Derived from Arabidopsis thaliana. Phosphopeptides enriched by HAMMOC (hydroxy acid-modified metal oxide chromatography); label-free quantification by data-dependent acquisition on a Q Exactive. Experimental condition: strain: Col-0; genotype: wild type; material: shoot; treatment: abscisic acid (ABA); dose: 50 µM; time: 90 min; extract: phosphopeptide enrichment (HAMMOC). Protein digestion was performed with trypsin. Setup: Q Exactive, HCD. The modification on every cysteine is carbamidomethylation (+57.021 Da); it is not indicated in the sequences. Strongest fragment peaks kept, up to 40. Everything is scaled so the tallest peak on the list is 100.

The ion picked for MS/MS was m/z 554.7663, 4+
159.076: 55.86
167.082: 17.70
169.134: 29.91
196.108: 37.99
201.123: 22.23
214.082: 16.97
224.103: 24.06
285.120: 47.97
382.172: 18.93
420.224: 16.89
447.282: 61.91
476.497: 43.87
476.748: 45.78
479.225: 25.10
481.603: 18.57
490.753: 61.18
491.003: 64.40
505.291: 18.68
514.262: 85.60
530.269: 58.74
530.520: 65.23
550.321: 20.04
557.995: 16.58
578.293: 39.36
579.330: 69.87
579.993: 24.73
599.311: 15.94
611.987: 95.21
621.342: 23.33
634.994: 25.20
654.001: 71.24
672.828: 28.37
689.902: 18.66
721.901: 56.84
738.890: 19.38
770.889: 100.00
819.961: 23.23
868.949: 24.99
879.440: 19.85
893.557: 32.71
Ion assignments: b2 at 159.076, VT internal at 201.123, b4-H3PO4 at 285.120, b5-H3PO4 at 382.172, y8^2+ at 447.282, b6-H3PO4 at 479.225, y13^3+ at 514.262, parent-H3PO4^4+ at 530.269, parent-H3PO4^4+ M+1 at 530.520, y10-H3PO4^2+ at 550.321, b7-H3PO4 at 578.293, y10^2+ at 599.311, y16^3+ at 611.987, y11^2+ at 672.828, y13-H3PO4^2+ at 721.901, y13-CH4SO^2+ at 738.890, y13^2+ at 770.889, y15-H3PO4^2+ at 819.961, y15^2+ at 868.949, y8 at 893.557
Top hit: ASGS[Phospho]PPVPVM[Oxidation]HS[Phospho]PPRPVTVK
Probability: 0.85
Not ruled out: another sequence or form [0.15]
Modifications: phosphorylation on S4, oxidation on M10 and phosphorylation on S12
Precursor error: +4.5 ppm
Share of listed intensity explained: 57%
Bonds covered: 7 of 19
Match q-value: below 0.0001
Neutral mass: 2215.036 Da
Stretches of unproven order: A1-S2, G3-S4, P6-V7, P8-V9, H11-S12, P13-K20